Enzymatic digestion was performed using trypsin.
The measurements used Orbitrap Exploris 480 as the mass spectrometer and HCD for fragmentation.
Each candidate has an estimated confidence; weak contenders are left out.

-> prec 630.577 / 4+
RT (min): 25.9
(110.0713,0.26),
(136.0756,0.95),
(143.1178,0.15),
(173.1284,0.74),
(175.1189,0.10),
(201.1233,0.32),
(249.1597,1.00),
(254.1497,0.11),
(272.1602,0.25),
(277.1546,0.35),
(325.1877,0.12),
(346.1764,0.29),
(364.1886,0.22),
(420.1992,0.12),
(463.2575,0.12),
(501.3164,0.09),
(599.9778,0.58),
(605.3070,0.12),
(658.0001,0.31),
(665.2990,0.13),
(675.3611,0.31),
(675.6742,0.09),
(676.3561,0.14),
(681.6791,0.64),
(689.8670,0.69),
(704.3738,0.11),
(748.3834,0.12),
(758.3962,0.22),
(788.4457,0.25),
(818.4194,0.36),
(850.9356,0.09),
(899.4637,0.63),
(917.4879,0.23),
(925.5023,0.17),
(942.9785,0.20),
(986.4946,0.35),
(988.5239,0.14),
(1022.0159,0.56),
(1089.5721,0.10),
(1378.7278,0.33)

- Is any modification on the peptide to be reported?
  Yes, propionamide on C18.

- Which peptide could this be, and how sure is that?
  LYSIASSPNAHPEQVHLC(pam)VGAVR 90%

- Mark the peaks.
  110.0713 -> Imm-H, 136.0756 -> Imm-Y, 173.1284 -> internal SI-CO, 175.1189 -> y1+, 201.1233 -> internal SI, 249.1597 -> a2+, 254.1497 -> internal SIA-H2O, 272.1602 -> internal SIA, 277.1546 -> b2+, 346.1764 -> b3-H2O+, 364.1886 -> b3+, 420.1992 -> internal PNAH, 463.2575 -> y8++, 501.3164 -> y5+, 599.9778 -> y16+++, 658.0001 -> y18+++, 675.3611 -> y6+, 681.6791 -> y19+++, 689.8670 -> y12++, 704.3738 -> internal PEQVHL, 748.3834 -> y21+++, 758.3962 -> y13++, 788.4457 -> y7+, 850.9356 -> y15++, 899.4637 -> y16++, 925.5023 -> y8+, 942.9785 -> y17++, 986.4946 -> y18++, 1022.0159 -> y19++, 1378.7278 -> y12+

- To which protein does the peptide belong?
  assimilatory sulfite reductase (NADPH) (Amuc_0631, B2UPJ1), residues 165 to 187.

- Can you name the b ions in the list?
  b2 and b3.